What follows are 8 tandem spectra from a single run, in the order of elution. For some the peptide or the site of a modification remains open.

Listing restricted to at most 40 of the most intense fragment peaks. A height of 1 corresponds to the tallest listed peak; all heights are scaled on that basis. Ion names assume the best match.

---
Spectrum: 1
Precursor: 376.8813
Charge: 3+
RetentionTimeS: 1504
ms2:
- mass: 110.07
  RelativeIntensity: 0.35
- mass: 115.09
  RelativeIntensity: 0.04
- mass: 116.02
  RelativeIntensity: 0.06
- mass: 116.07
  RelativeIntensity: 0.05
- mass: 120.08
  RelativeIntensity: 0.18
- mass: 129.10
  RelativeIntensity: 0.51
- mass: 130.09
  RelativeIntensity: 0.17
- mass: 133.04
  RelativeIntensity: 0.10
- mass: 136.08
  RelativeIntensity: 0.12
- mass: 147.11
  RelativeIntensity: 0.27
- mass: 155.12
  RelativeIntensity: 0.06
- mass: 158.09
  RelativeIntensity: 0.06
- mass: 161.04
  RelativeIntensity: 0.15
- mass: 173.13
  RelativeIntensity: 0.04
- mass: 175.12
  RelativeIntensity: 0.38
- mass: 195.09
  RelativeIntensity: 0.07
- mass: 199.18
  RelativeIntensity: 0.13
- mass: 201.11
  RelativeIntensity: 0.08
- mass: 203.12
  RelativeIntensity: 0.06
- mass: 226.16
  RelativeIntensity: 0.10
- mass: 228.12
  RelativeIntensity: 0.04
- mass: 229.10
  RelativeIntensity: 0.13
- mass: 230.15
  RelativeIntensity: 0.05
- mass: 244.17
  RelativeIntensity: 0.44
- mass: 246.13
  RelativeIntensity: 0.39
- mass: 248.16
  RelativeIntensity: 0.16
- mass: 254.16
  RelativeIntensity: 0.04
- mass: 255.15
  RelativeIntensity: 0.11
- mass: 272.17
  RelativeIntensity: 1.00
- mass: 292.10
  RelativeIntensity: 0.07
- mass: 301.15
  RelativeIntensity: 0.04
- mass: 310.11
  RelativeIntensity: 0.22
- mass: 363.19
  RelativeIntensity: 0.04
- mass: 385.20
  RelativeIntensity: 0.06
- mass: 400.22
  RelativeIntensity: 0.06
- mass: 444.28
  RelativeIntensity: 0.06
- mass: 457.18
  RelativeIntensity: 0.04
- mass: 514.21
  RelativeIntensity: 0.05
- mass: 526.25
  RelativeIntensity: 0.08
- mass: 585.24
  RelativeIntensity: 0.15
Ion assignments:
ion	m/z
y1 +K	147.11
y2 +P	244.17
y4 +SL	444.28
b4	400.22
y1-18	129.10
y1-17	130.09
y2-18	226.16
Leading candidate: VKGDVDASLPK
How sure: fairly high

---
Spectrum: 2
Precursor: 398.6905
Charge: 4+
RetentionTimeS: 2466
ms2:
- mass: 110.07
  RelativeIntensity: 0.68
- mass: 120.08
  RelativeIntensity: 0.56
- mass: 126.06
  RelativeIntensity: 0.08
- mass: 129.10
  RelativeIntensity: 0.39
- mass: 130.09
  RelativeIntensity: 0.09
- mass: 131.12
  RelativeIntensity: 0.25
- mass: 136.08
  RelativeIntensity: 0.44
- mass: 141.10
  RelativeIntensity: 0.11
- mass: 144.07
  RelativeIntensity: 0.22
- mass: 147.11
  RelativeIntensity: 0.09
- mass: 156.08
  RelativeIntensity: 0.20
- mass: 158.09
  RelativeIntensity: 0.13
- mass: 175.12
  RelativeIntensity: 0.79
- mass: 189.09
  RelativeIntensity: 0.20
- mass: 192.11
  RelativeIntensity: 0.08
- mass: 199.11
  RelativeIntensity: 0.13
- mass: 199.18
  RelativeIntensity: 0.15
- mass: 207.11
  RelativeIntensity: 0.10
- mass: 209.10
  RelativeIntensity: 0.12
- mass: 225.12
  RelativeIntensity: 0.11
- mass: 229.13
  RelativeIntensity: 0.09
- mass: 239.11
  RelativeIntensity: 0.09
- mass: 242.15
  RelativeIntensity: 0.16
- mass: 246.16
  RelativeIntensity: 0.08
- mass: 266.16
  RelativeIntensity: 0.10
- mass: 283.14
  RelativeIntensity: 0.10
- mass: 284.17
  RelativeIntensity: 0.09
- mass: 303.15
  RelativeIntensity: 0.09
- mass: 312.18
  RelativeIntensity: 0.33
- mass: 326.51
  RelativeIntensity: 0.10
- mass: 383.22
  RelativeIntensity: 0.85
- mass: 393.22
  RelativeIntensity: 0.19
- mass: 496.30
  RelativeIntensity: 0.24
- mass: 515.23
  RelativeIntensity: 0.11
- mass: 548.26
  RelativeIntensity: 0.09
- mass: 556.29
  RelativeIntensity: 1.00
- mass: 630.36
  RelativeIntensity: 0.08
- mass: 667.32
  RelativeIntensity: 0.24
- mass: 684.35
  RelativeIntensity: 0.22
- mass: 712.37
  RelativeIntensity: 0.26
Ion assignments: no assignments
Leading candidate: not identified

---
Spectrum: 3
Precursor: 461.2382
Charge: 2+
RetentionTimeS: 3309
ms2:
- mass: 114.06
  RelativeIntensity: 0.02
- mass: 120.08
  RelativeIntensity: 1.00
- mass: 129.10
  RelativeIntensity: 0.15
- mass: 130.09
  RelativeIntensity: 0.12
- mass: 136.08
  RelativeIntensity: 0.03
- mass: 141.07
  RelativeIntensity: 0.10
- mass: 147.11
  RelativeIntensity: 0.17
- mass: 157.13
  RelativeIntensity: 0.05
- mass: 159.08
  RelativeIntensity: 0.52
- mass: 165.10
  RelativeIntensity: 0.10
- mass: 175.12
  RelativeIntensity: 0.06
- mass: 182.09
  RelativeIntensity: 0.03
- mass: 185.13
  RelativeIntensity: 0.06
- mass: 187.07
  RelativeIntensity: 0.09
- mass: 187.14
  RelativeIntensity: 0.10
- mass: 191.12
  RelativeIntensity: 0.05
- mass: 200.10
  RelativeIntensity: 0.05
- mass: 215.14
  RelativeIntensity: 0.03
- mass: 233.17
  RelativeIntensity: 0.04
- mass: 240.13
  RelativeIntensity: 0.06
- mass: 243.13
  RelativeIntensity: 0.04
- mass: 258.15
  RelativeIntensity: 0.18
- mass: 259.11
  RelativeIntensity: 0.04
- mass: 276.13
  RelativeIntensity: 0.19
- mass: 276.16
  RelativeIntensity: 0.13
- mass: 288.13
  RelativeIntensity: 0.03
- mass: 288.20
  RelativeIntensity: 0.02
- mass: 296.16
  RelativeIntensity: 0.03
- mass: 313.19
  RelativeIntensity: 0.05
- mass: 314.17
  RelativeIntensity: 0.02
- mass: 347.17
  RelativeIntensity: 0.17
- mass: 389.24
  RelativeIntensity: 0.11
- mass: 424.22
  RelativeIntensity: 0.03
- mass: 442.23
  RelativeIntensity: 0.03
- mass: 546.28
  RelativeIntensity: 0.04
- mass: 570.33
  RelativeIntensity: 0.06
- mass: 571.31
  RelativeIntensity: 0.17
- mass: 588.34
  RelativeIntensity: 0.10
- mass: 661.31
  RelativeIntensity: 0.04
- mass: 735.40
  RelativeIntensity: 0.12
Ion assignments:
ion	m/z
y1 +K	147.11
y2 +E	276.16
y3 +L	389.24
y5 +QA	588.34
y6 +F	735.40
b2 +DA	187.07
y1-18	129.10
y1-17	130.09
y2-18	258.15
y5-18	570.33
y5-17	571.31
a2	159.08
int. AL-28	157.13
int. AL	185.13
int. QA	200.10
int. LE-28	215.14
int. LE	243.13
int. FQ	276.13
int. ALE-18	296.16
int. QAL	313.19
int. ALE	314.17
int. AFQ	347.17
int. QALE	442.23
imm(F)	120.08
Leading candidate: DAFQALEK
How sure: high

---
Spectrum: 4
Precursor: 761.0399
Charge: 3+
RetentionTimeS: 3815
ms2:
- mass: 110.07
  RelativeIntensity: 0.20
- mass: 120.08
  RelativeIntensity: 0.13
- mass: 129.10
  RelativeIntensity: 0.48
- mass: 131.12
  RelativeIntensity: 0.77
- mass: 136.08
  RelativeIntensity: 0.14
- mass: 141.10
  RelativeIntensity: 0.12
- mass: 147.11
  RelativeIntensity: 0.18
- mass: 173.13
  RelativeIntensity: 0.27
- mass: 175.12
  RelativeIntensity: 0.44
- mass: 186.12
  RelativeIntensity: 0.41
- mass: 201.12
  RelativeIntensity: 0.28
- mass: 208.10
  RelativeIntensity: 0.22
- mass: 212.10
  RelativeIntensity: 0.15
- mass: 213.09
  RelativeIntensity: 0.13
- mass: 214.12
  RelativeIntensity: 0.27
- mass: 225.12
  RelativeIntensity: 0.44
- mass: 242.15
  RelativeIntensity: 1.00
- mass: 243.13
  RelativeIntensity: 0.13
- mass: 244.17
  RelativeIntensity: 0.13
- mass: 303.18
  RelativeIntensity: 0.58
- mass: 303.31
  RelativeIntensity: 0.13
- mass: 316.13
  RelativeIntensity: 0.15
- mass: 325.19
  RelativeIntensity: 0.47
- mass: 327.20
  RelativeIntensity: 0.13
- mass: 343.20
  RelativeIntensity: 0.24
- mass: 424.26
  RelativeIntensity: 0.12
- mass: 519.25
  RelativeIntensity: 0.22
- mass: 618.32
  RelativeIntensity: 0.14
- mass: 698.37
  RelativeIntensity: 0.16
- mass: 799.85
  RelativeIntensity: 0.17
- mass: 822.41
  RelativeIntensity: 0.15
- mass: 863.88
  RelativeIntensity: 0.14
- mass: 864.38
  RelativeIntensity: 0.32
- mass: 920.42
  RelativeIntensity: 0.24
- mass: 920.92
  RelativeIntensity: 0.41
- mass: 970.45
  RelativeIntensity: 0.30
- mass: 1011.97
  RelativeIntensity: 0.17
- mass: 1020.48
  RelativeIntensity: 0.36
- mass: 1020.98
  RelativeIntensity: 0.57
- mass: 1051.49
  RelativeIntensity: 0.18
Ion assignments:
ion	m/z
y1 +R	175.12
y2 +Q	303.18
y4 +SE	519.25
y5 +V	618.32
y7 +GF	822.41
y14^2+	863.88
y15^2+ +L	920.42
y17^2+ +TV	1020.48
b2 +LQ	242.15
b3 +T	343.20
y17-17^2+	1011.97
b2-17	225.12
b3-18	325.19
b4-18	424.26
int. TV-28	173.13
int. TV	201.12
int. LE	243.13
imm(F)	120.08
y15^2+ 13C	920.92
y17^2+ 13C	1020.98
Leading candidate: LQTVLESERENC[Carbamidomethyl]GFVSEQR
How sure: high

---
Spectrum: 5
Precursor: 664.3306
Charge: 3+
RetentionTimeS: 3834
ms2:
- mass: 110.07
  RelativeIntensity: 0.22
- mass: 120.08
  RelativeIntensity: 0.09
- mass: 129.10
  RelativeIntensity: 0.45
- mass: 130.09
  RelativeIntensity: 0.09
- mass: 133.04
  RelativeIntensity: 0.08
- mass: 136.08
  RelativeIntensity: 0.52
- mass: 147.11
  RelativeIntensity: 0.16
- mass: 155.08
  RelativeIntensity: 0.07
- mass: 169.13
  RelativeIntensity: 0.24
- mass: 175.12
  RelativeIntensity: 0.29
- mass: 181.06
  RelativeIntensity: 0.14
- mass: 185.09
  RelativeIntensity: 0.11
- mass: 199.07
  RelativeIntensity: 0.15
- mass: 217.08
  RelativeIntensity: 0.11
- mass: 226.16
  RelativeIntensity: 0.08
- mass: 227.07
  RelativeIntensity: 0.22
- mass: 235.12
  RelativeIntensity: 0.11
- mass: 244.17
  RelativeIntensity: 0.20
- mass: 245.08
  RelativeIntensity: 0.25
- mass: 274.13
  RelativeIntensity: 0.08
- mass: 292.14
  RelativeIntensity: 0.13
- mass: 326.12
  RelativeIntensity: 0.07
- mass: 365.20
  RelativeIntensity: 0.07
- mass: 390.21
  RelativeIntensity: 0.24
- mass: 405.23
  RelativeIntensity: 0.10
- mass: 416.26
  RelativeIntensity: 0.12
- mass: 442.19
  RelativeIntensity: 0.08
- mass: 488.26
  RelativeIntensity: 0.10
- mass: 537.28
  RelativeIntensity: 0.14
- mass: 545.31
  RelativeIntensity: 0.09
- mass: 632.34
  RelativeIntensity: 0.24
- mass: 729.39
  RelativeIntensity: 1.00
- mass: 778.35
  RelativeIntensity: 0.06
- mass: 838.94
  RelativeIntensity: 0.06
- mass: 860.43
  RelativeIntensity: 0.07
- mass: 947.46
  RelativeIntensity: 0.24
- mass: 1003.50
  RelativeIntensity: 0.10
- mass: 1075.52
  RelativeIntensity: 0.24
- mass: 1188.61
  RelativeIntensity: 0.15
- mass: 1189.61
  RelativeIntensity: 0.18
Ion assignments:
ion	m/z
y1 +R	175.12
y3 +QI	416.26
y4 +E	545.31
y5 +S	632.34
y6 +P	729.39
y6^2+	365.20
y7 +M	860.43
y8 +S	947.46
y9 +Q	1075.52
y10 +L	1188.61
b2 +ED	245.08
b2-18	227.07
a2	217.08
int. GP	155.08
int. PS	185.09
int. PH	235.12
int. GPH	292.14
int. GPHL	405.23
int. PSEQ	442.19
int. PVGPH	488.26
imm(H)	110.07
y10 13C	1189.61
Leading candidate: EDAPVGPHLQSMPSEQIR
How sure: high

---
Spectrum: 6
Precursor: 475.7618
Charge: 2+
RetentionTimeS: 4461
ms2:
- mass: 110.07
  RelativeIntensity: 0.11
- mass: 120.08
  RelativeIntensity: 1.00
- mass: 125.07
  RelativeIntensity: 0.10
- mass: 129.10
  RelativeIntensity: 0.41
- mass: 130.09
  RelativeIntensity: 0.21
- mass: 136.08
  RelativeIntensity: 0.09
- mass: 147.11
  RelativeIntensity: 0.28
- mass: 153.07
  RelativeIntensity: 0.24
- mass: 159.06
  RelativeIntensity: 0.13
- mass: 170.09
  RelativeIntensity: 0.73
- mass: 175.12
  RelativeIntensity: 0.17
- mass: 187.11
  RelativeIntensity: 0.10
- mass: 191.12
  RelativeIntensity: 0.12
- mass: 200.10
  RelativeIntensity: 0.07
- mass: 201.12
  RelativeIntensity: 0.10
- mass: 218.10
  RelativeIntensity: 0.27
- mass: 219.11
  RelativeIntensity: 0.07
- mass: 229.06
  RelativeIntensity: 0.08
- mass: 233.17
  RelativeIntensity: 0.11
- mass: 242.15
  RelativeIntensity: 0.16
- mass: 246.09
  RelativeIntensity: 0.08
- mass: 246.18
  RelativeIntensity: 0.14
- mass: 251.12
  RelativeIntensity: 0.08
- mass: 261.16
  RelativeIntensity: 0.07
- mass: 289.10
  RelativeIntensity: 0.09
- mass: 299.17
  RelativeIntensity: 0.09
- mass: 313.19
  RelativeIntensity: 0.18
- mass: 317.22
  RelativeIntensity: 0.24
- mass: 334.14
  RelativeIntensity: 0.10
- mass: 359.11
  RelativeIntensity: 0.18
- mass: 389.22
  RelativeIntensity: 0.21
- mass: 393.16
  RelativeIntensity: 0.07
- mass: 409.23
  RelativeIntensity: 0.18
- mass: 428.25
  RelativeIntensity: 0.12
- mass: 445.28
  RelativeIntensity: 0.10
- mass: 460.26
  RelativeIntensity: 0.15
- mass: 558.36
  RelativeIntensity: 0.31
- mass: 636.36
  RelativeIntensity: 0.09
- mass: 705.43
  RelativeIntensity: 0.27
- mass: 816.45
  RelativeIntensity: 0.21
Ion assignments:
ion	m/z
y1 +K	147.11
y2 +V	246.18
y3 +A	317.22
y4 +Q	445.28
y5 +L	558.36
y6 +F	705.43
b2 +NM	246.09
b3 +F	393.16
y1-18	129.10
y1-17	130.09
y4-17	428.25
b2-17	229.06
a2	218.10
int. QA	200.10
int. FL-28	233.17
int. LQ	242.15
int. FL	261.16
int. QAV	299.17
int. LQA	313.19
int. FLQ	389.22
int. FLQA	460.26
imm(F)	120.08
Leading candidate: NMFLQAVK
How sure: high

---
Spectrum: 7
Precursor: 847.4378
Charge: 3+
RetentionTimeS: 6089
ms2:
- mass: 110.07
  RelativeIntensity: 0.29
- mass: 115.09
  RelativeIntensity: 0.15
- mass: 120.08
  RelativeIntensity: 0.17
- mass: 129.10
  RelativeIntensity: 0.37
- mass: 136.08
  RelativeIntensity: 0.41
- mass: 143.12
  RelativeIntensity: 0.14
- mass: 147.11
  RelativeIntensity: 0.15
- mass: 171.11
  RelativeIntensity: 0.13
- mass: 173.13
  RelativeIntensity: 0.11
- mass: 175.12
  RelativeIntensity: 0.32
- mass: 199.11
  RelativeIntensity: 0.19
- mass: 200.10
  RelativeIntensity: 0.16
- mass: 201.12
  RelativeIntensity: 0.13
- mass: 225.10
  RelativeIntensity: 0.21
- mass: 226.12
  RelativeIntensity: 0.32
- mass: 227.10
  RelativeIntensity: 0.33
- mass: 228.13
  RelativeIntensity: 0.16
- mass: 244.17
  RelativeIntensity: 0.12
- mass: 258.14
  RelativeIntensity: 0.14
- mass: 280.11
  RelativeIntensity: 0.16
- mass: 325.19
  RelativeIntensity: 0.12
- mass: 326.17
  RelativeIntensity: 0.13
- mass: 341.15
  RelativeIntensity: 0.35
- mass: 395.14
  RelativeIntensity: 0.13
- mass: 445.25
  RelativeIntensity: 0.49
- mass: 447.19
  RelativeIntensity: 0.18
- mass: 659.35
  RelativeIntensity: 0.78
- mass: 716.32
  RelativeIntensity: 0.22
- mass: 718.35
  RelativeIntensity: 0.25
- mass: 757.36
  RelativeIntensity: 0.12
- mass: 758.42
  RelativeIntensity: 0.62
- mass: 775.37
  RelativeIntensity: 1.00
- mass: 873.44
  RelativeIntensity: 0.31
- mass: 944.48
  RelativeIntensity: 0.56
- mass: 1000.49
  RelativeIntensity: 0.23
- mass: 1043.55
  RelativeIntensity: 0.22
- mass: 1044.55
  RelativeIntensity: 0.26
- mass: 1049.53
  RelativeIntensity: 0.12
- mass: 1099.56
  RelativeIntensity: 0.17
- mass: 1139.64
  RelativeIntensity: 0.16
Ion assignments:
ion	m/z
y1 +R	175.12
y6	659.35
y7 +V	758.42
y8 +D	873.44
y9 +A	944.48
y10 +V	1043.55
b6	775.37
b8 +PQ	1000.49
b9 +V	1099.56
b6-18	757.36
int. VA-28	143.12
int. VA	171.11
int. EP-28	199.11
int. QA	200.10
int. PQ	226.12
int. EP	227.10
int. QV	228.13
int. PQV	325.19
imm(H)	110.07
imm(F)	120.08
y10 13C	1044.55
Leading candidate: FTFHLEPQVQAAQVADVPATSQR
How sure: fairly high

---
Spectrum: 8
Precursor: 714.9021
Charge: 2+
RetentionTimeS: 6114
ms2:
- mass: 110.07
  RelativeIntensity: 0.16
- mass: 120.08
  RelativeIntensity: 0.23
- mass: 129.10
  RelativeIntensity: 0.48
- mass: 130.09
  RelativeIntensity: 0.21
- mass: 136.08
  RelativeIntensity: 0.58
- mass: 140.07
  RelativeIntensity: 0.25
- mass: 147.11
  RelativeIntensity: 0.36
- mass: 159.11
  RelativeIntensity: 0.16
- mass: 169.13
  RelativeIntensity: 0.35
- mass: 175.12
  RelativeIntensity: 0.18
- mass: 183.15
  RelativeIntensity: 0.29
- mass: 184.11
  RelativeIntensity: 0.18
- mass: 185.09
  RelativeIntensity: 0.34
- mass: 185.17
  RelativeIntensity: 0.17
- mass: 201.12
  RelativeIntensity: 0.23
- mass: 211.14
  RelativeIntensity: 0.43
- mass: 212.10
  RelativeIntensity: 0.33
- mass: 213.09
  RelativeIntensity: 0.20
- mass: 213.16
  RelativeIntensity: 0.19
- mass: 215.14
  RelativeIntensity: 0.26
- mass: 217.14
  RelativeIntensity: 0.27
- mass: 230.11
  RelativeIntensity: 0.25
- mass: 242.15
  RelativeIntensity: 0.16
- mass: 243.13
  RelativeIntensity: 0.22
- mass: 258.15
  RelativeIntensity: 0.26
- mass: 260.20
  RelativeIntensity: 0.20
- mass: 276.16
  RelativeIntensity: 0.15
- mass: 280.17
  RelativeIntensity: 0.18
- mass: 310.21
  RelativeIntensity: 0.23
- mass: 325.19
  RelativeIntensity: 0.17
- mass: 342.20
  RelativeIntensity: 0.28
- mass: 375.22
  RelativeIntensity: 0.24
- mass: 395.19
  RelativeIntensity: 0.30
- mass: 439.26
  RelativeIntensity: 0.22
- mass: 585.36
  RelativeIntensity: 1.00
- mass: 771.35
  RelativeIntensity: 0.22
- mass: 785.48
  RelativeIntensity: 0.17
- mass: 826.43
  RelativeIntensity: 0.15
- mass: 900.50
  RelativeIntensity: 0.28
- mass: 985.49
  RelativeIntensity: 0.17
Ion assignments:
ion	m/z
y1 +K	147.11
y2 +E	276.16
y3 +V	375.22
y5 +PL	585.36
y7 +SL	785.48
y8 +D	900.50
b2 +QT	230.11
y1-18	129.10
y1-17	130.09
y2-18	258.15
b2-18	212.10
b2-17	213.09
b3-18	325.19
b8-18	826.43
int. PLV	310.21
int. LVE	342.20
int. PLVE	439.26
Leading candidate: QTLSVDSLPLVEK
How sure: high

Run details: The sample was sourced from Mus musculus. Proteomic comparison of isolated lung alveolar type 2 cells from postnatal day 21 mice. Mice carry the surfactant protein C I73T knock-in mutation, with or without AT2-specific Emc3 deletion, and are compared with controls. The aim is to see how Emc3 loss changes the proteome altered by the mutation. The sample: strain: C57BL/6J; material: isolated lung alveolar type 2 cells; genotype: Sftpc I73T knock-in (I73T/CreERT). Peptides were produced with trypsin as the protease. Instrument: Q Exactive HF (fragmentation by HCD).